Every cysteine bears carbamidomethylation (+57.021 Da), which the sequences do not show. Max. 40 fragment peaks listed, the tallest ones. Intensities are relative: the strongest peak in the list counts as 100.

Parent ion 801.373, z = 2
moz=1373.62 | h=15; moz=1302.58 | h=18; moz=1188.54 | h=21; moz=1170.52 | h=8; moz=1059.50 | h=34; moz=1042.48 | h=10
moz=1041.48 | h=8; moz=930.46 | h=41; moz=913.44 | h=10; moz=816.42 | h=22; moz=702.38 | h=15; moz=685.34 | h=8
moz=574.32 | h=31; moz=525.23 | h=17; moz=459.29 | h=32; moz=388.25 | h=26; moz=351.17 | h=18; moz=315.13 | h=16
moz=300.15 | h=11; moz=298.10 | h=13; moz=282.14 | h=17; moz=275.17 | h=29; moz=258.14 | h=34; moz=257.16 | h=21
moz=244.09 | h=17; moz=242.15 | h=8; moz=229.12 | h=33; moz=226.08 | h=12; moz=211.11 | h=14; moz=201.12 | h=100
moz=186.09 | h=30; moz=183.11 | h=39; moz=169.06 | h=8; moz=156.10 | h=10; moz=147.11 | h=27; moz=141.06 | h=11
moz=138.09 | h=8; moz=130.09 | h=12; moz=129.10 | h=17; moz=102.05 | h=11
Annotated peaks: [(147.11, "y1 +K"), (275.17, "y2 +Q"), (388.25, "y3 +L"), (459.29, "y4 +A"), (574.32, "y5 +D"), (702.38, "y6 +Q"), (816.42, "y7 +N"), (930.46, "y8 +N"), (1059.50, "y9 +E"), (1188.54, "y10 +E"), (1302.58, "y11 +N"), (1373.62, "y12 +A"), (229.12, "b2 +EV"), (300.15, "b3 +A"), (129.10, "y1-H2O"), (130.09, "y1-NH3"), (257.16, "y2-H2O"), (258.14, "y2-NH3"), (685.34, "y6-NH3"), (913.44, "y8-NH3"), (1042.48, "y9-NH3"), (211.11, "b2-H2O"), (282.14, "b3-H2O"), (525.23, "b5-H2O"), (102.05, "a1"), (201.12, "a2"), (186.09, "internal AN"), (226.08, "internal NE-H2O"), (242.15, "internal LQ"), (244.09, "internal NE"), (315.13, "internal ANE")]
Putative peptide: EVANEENNQDALQK [99%]
Mods: none; Calculated mass: 1600.7329 Da; Explained intensity: 85%; Cleavages seen: 12 of 13; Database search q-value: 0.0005; Source protein: Large ribosomal subunit protein bL17 (rplQ, P20277); Species: Bacillus subtilis; Precursor neutral mass: 1600.731 Da

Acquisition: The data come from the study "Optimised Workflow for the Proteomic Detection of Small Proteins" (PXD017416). The sample originates from Bacillus subtilis subsp. subtilis str. 168. The sample: strain: 168 trp+; material: cells (intracellular proteins); extract: Lys-C digest; method: Q Exactive, HCD. Spectra were acquired by HCD fragmentation.